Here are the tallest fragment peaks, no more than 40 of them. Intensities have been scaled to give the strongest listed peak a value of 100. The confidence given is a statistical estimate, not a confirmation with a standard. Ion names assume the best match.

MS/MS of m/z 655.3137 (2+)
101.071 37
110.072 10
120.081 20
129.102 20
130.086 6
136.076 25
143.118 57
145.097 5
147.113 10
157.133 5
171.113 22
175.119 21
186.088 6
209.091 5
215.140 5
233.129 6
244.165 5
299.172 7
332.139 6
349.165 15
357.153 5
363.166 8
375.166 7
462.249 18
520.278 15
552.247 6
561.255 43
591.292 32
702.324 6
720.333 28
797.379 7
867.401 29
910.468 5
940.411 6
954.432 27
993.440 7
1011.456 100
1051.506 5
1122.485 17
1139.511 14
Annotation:
* 175.119 = y1
* 349.165 = y2
* 462.249 = y3
* 591.292 = y4
* 720.333 = y5
* 867.401 = y6
* 954.432 = y7
* 1011.456 = y8
* 1139.511 = y9
* 171.113 = b2
* 299.172 = b3
* 332.139 = y2-NH3
* 702.324 = y5-H2O
* 993.440 = y8-H2O
* 1122.485 = y9-NH3
* 561.255 = y9-H2O 2+
* 143.118 = a2
* 186.088 = int(QG)
* 101.071 = immonium Q
* 120.081 = immonium F
Suggested sequence: GLQGSFEELC[+71.0371]R [90%]
PTMs: propionamide on C10; Formula: C55H88N16O19S; Calculated monoisotopic mass: 1308.6132 Da; Precursor error: -0.3 ppm; Matched intensity: 76%; From protein: Long-chain-fatty-acid--CoA ligase 1 (Acsl1, P41216); Neutral mass: 1308.613 Da; Residues the ladder does not order: G1-L2

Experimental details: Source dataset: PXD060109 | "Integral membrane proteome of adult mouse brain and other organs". Species sampled: Mus musculus. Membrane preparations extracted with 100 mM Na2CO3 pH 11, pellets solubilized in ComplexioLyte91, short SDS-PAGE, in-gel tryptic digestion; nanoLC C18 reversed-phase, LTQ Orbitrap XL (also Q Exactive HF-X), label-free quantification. Experimental condition: genotype: wild type; material: heart; extract: integral membrane fraction (carbonate-extracted); time: adult. The protease here was trypsin.